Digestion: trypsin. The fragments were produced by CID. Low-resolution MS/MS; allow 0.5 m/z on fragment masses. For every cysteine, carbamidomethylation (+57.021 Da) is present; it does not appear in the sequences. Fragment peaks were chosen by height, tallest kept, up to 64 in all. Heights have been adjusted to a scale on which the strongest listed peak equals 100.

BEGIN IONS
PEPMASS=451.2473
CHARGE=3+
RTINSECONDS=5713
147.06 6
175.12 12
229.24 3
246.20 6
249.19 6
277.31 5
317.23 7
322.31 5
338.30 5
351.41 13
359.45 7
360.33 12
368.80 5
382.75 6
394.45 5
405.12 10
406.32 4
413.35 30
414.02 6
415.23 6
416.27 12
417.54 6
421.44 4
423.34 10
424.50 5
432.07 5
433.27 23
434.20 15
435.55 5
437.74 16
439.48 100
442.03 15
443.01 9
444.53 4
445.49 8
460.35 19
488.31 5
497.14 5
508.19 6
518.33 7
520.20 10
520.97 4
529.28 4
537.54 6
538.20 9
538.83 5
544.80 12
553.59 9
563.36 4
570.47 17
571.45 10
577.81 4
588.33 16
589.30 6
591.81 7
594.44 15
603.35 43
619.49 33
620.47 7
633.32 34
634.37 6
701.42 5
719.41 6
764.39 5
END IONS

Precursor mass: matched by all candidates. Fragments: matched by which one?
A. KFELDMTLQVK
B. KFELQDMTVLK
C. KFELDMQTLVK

It's C: KFELDMQTLVK. The counts of b and y ions that match are 16 for A, 10 for B and 18 for C.

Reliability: confident, 99%
Peak annotations:
y1 147.06
y2 246.20
b5++ 317.23
y6-H2O++ 351.41
y6++ 360.33
b6++ 382.75
b3 405.12
b7-H2O++ 437.74
precursor-H2O+++ 445.49
y4 460.35
b4 518.33
y9++ 538.83
b9-H2O++ 544.80
b9++ 553.59
y5 588.33
y5 iso1 589.30
b10-H2O++ 594.44
b10++ 603.35
b5 633.32
b5 iso1 634.37
y6 719.41
b6 764.39